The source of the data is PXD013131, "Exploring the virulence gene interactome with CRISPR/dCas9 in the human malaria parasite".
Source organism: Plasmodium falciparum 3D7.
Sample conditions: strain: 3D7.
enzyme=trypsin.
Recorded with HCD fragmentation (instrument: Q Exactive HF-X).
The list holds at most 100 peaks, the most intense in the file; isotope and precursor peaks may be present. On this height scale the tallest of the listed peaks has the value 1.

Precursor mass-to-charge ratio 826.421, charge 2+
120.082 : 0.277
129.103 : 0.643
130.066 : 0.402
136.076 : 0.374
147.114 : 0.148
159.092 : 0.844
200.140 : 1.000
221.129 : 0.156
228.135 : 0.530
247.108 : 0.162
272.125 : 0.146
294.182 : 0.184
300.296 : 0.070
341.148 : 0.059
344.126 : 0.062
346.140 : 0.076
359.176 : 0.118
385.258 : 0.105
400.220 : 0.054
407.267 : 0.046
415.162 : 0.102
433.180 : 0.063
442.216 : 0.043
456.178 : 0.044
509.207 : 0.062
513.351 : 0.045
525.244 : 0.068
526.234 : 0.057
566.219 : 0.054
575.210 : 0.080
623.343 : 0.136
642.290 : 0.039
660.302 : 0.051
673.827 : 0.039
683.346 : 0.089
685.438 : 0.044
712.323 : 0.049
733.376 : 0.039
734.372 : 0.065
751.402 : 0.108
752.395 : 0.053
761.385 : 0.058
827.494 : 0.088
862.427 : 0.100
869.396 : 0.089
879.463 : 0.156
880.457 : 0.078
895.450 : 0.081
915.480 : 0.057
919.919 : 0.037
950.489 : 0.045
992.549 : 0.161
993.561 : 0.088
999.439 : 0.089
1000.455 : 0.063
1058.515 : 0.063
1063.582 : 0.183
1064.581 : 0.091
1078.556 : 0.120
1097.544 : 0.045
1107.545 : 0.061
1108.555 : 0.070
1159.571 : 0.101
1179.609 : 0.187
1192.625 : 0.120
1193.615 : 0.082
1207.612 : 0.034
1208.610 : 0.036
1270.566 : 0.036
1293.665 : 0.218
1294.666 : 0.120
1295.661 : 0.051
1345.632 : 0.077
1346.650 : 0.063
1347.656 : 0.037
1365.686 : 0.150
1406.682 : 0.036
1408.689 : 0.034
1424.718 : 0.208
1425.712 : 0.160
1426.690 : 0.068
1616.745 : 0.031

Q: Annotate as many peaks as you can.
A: 147.114 y1, 294.182 y2, 407.267 y3, 623.343 y5, 751.402 y6, 879.463 y7, 992.549 y8, 1063.582 y9, 1192.625 y10, 1293.665 y11, 1424.718 y12, 228.135 b2, 359.176 b3, 660.302 b6, 129.103 y1-H2O, 734.372 y6-NH3, 862.427 y7-NH3, 442.216 b4-H2O, 642.290 b6-H2O, 200.140 a2, 433.180 MTEA internal, 120.082 F immonium, 1064.581 y9 13C, 1294.666 y11 13C, 1295.661 y11 13C2, 1425.712 y12 13C

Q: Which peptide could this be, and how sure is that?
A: NIMTEALQQSEIFK
Confidence: secure
Competing matches: none close

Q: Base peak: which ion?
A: Ion: a2. m/z: 200.140. Corresponds to the first 2 residues (NI), charge 1+, minus CO.

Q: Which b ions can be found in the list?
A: b2, b3 and b6.

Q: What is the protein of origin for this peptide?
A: cGMP-dependent protein kinase (PKG, Q8I719), residues 284 to 297.